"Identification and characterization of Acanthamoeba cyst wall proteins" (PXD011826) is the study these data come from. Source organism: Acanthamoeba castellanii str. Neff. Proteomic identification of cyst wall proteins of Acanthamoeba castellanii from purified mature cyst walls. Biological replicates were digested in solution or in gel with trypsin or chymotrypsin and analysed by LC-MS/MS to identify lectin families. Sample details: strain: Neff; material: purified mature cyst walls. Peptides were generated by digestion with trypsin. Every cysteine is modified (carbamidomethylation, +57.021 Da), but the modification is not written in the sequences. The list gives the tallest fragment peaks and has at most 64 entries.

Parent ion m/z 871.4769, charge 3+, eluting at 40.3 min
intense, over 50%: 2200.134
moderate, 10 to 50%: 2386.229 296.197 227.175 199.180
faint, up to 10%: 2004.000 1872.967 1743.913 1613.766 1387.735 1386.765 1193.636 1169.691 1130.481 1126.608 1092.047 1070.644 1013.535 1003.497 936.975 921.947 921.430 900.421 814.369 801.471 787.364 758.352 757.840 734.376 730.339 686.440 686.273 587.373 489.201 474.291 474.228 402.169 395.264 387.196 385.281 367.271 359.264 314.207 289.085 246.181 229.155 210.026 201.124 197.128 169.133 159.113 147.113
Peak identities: y1 +K at 147.11 | y2 +V at 246.18 | y3 +L at 359.26 | y4 +D at 474.29 | y5 +L at 587.37 | y6 +V at 686.44 | y7 +D at 801.47 | y10 +GLV at 1070.64 | y13 +GCV at 1386.77 | y16 +NDK at 1743.91 | y17 +E at 1872.97 | y18 +M at 2004.00 | y20 +PV at 2200.13 | y22 +SV at 2386.23 | b2 +IL at 227.18 | b3 +S at 314.21 | y2-NH3 at 229.16 | y20-NH3 2+ at 1092.05 | b3-H2O at 296.20 | b4-H2O at 395.26 | a2 at 199.18 | internal VP-CO at 169.13 | internal VP at 197.13 | internal LS at 201.12
Rank 1: ILSVPVMENDKGCVGLVDVLDLVK [almost certain, 99%]
Modifications: only the fixed ones
Matched intensity: 76%
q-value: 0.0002
Order not fixed by the main ion series: P5-V6, N9-K11, G12-V14, G15-V17